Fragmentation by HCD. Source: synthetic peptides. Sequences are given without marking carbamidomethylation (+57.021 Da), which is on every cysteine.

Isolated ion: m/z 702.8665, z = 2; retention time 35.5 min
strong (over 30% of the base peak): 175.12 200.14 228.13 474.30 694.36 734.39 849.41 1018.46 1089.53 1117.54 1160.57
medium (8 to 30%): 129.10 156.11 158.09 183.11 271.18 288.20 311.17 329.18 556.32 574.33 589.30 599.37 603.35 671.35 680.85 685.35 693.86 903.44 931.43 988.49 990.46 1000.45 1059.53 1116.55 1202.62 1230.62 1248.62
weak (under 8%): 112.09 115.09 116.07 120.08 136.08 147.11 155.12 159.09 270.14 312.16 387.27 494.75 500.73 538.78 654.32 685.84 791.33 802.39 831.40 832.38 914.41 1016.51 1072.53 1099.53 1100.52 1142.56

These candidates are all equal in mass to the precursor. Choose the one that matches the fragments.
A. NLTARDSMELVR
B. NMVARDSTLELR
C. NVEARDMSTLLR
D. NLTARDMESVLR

D
Compare the matched b and y ions: 12 for A, 6 for B, 4 for C and 18 for D.

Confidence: confident
Marked peaks: 175.12 = y1+, 288.20 = y2+, 387.27 = y3+, 474.30 = y4+, 603.35 = y5+, 734.39 = y6+, 849.41 = y7+, 538.78 = y9++, 589.30 = y10++, 228.13 = b2+, 329.18 = b3+, 556.32 = b5+, 671.35 = b6+, 802.39 = b7+, 931.43 = b8+, 1018.46 = b9+, 1117.54 = b10+, 1230.62 = b11+, 158.09 = y1-NH3+, 271.18 = y2-NH3+, 831.40 = y7-H2O+, 832.38 = y7-NH3+, 988.49 = y8-NH3+, 494.75 = y8-NH3++, 1059.53 = y9-NH3+, 1160.57 = y10-NH3+, 311.17 = b3-H2O+, 654.32 = b6-NH3+, 914.41 = b8-NH3+, 1000.45 = b9-H2O+, 500.73 = b9-H2O++, 1099.53 = b10-H2O+, 200.14 = a2+, 903.44 = a8+, 990.46 = a9+, 1089.53 = a10+, 1202.62 = a11+, 693.86 = p-H2O++, 694.36 = p-NH3++, 112.09 = imm(R-NH3)